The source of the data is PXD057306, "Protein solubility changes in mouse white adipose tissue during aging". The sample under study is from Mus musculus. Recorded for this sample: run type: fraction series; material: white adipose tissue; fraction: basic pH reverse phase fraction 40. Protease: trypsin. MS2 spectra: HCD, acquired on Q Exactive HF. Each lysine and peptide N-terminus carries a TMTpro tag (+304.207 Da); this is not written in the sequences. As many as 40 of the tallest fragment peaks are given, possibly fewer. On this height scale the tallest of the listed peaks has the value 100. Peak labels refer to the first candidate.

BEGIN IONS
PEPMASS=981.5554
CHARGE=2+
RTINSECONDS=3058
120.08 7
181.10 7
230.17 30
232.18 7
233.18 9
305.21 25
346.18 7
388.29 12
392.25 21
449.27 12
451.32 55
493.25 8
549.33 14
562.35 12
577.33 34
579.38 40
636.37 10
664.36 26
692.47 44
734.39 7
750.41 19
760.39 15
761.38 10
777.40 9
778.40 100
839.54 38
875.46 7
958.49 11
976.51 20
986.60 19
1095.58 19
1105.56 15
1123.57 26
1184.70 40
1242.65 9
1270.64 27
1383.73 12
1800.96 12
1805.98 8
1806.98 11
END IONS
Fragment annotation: imm(F) (120.08); intact tag (305.21); internal PTF (346.18); b1 (392.25); b2 (449.27); y1 (451.32); internal PTFF (493.25); a3 (549.33); y2-NH3 (562.35); b3 (577.33); y2 (579.38); a4 (636.37); b4 (664.36); y3 (692.47); internal PTFFLQ (734.39); a5 (750.41); b5-H2O (760.39); b5-NH3 (761.38); b5 (778.40); y4 (839.54); b6 (875.46); b7-H2O (958.49); b7 (976.51); y5 (986.60); a8 (1095.58); b8-H2O (1105.56); b8 (1123.57); y7 (1184.70); a9 (1242.65); b9 (1270.64); b10 (1383.73)
Candidates, best first:
1. SGQSNPTFFLQK - 0.99
Mods: only the fixed ones; Molecular formula: C77[13C]14H142N18[15N]4O25; Explained intensity: 87%; Cleavages seen: 11 of 11; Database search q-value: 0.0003; Residues whose order the peaks leave open: none